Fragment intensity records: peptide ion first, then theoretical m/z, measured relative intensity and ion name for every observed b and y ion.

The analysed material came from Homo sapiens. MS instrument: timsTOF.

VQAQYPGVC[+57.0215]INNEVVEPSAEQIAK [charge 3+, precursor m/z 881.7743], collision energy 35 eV
- {218.150, 195} = y2
- {228.134, 120} = b2
- {299.171, 124} = b3
- {331.234, 106} = y3
- {373.706, 62} = y7++
- {422.232, 259} = y8++
- {427.230, 195} = b4
- {459.293, 56} = y4
- {486.753, 166} = y9++
- {536.288, 186} = y10++
- {585.822, 207} = y11++
- {588.335, 116} = y5
- {590.293, 999} = b5
- {650.343, 78} = y12++
- {659.372, 58} = y6
- {687.346, 135} = b6
- {707.365, 87} = y13++
- {744.367, 94} = b7
- {746.404, 82} = y7
- {764.386, 75} = y14++
- {820.928, 48} = y15++
- {843.436, 213} = b8
- {843.457, 679} = y8
- {900.943, 111} = y16++
- {950.478, 184} = y17++
- {972.500, 240} = y9
- {978.988, 102} = y18++
- {1003.467, 135} = b9
- {1027.515, 148} = y19++
- {1071.568, 304} = y10
- {1109.046, 129} = y20++
- {1116.551, 122} = b10
- {1170.636, 166} = y11
- {1173.076, 81} = y21++
- {1208.594, 63} = y22++
- {1230.594, 54} = b11
- {1299.679, 118} = y12
- {1344.636, 47} = b12
- {1413.722, 70} = y13
- {1473.679, 47} = b13
- {1527.765, 72} = y14
- {1572.748, 75} = b14
- {1671.816, 60} = b15

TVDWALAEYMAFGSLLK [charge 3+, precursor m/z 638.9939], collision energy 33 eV
- {316.150, 999} = b3
- {373.281, 496} = y3
- {517.334, 496} = y5
- {573.267, 354} = b5
- {615.315, 432} = y11++
- {664.403, 528} = y6
- {686.351, 445} = b6
- {735.440, 387} = y7
- {866.480, 387} = y8
- {886.430, 374} = b8
- {1029.544, 470} = y9
- {1049.494, 213} = b9
- {1229.623, 580} = y11

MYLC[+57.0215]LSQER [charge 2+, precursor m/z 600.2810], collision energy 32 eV
- {295.111, 268} = b2
- {304.162, 181} = y2
- {408.195, 385} = b3
- {432.220, 124} = y3
- {519.252, 380} = y4
- {568.226, 339} = b4
- {632.336, 999} = y5
- {681.310, 128} = b5
- {768.342, 257} = b6
- {792.367, 408} = y6
- {905.451, 447} = y7
- {1068.514, 147} = y8